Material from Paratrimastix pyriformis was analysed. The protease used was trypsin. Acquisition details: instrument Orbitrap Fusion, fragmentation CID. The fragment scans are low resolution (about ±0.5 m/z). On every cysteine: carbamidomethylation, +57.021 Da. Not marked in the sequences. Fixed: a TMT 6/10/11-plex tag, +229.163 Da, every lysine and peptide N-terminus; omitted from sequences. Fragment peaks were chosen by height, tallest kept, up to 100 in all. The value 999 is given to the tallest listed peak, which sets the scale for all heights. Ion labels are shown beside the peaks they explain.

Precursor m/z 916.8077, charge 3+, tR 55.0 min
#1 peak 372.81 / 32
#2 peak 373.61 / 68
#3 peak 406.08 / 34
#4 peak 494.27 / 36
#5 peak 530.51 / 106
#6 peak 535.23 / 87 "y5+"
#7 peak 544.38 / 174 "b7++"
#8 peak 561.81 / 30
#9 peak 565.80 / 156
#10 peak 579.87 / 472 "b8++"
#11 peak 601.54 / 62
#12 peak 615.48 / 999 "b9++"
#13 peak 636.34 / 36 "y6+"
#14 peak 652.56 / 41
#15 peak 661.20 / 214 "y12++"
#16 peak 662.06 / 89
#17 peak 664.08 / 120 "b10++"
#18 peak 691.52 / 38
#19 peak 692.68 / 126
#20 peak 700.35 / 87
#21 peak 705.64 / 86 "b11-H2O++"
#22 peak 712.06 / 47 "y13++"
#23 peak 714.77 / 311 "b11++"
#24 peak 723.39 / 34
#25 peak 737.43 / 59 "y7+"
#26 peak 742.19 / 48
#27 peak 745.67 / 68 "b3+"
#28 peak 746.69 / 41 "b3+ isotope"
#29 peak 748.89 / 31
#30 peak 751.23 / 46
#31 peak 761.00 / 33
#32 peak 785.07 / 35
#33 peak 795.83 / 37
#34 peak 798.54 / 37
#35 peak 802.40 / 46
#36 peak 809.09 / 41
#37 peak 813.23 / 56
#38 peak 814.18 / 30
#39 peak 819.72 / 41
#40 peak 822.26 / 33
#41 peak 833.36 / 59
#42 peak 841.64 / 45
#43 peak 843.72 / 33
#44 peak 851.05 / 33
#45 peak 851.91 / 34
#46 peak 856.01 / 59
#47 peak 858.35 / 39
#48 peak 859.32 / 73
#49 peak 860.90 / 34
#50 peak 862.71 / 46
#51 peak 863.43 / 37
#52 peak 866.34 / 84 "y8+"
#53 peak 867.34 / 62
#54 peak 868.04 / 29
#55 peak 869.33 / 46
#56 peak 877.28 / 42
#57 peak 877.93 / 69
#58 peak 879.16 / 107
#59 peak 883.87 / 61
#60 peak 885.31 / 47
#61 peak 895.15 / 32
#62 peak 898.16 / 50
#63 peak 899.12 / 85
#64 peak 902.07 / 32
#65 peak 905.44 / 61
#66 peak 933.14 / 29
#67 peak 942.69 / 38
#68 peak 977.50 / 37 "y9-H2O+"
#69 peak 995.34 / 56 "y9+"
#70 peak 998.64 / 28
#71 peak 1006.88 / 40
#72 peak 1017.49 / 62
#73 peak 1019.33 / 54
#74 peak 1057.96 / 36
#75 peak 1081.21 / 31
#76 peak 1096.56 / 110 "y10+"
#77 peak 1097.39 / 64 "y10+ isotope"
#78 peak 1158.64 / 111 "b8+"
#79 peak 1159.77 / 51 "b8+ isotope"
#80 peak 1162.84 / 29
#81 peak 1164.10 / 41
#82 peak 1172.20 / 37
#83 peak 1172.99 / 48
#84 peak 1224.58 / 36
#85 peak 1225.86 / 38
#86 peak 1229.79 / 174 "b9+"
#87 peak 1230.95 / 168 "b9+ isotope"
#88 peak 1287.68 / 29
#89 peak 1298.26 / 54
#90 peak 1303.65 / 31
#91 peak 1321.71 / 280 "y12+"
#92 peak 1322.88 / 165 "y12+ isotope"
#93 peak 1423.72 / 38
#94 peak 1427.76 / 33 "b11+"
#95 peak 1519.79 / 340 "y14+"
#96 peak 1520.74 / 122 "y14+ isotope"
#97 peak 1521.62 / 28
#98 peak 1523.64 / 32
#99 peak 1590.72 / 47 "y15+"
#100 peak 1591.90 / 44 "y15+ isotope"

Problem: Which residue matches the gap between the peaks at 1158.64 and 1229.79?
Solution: The residue mass of alanine (A) is 71.04, which matches the gap of 71.15.

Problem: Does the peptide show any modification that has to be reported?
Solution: No reportable modification.

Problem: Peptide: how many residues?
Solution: It has 23 residues.

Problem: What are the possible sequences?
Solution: ASKPSSAAAPTPQTEETTESSGR
How sure: secure

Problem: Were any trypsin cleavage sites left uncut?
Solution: None.

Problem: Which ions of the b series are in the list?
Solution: b3, b7, b8, b9, b10 and b11.